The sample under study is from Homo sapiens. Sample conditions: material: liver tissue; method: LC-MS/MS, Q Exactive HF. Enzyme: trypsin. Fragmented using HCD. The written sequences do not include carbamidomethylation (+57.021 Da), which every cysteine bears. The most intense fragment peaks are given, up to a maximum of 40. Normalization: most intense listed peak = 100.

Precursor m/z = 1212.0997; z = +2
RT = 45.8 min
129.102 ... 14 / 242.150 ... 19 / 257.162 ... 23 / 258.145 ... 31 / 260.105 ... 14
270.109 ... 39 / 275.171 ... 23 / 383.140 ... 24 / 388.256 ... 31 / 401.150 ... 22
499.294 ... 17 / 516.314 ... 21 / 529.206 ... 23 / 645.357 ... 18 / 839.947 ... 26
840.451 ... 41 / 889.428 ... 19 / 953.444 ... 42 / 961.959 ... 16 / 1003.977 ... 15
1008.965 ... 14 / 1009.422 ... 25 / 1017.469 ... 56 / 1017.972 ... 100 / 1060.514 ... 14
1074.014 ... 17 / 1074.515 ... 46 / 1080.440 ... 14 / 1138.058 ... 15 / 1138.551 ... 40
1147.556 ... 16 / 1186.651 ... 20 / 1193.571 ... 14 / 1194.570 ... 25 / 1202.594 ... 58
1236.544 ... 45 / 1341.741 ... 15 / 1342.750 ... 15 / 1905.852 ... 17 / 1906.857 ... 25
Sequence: [Acetyl]-QTMQVDEHARPQTTLEQLQK - 90%
PTMs: acetylation on the N-terminus
Elemental formula: C101H167N31O36S
Calculated mass: 2422.1911 Da
Error: -2.6 ppm
Intensity explained: 24%
Protein match: 3-ketoacyl-CoA thiolase, mitochondrial (ACAA2, P42765)
Protein positions: 215-234
Neutral mass: 2422.185 Da
Order not shown by the fragments: Q1-D6, E7-A9, R10-L15, Q19-K20
Ion assignments: y1-H2O = 129.102, y2-H2O = 257.162, y2-NH3 = 258.145, y2 = 275.171, y3 = 388.256, y4 = 516.314, y5 = 645.357, y14++ = 839.947, y14++ isotope = 840.451, y11 = 1341.741, y11 isotope = 1342.750